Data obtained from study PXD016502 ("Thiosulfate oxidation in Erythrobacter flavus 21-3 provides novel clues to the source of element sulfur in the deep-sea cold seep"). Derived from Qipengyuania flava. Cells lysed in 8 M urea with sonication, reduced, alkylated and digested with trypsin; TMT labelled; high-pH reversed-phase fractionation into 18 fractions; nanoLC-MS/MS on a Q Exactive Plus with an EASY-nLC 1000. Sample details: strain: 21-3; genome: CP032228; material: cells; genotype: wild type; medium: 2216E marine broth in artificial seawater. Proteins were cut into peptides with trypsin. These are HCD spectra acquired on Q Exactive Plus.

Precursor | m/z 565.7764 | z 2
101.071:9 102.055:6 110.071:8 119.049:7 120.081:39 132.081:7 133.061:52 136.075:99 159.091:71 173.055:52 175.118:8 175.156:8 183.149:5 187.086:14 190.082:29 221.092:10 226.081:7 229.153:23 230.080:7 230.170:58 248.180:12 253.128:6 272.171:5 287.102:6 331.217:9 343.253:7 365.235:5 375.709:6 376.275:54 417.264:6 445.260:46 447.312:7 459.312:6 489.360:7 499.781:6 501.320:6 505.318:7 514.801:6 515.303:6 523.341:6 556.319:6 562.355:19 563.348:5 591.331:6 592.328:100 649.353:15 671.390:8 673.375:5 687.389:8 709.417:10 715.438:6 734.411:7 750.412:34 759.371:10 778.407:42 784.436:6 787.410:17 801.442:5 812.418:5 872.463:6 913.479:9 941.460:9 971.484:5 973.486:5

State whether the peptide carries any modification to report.
Yes, report a TMT 6/10/11-plex tag on the N-terminus.

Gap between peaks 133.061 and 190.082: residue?
It works out to 57.021, which fits glycine (G) (residue mass 57.021).

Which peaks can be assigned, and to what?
{"133.061": "y1", "190.082": "y2", "331.217": "b1", "445.260": "b2", "592.328": "b3", "778.407": "b4", "173.055": "y2-NH3", "417.264": "a2", "750.412": "a4", "221.092": "int YG", "120.081": "imm F", "136.075": "imm Y", "159.091": "imm W", "230.170": "intact tag"}

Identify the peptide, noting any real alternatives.
[TMT6plex]-TNFWYGN (prob. 0.95)

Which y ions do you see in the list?
y1 and y2.

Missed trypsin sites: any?
It has none.

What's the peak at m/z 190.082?
The ion y2 accounts for m/z 190.082: the last 2 residues (GN), charge 1+.

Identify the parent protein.
Dipeptidyl-peptidase (EKJ_10250, A0A3T1CGW0), residues 386 to 392; the same sequence is also encoded elsewhere (other genes: 1).